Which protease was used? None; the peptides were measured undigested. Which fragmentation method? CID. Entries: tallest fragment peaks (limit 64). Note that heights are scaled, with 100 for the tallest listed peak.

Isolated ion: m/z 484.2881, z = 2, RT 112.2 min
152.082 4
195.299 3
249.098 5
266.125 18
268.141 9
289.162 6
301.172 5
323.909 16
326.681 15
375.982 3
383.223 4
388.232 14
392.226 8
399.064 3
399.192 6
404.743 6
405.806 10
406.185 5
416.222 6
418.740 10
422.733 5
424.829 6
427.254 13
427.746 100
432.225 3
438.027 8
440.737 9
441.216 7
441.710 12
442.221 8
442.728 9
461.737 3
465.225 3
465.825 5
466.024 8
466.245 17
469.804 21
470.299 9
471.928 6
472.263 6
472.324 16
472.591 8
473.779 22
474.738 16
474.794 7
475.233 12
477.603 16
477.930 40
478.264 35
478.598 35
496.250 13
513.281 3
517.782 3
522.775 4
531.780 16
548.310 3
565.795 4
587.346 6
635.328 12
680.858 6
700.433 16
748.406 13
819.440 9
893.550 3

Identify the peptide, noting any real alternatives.
[-17.0265]-QRIDRLAL
Confidence: almost certain, 99%

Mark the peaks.
| m/z | ion |
|---|---|
| 268.141 | b2+ |
| 326.681 | b5++ |
| 383.223 | b6++ |
| 418.740 | b7++ |
| 472.324 | y4+ |
| 496.250 | b4+ |
| 587.346 | y5+ |
| 635.328 | b5-NH3+ |
| 700.433 | y6+ |
| 748.406 | b6-NH3+ |
| 819.440 | b7-NH3+ |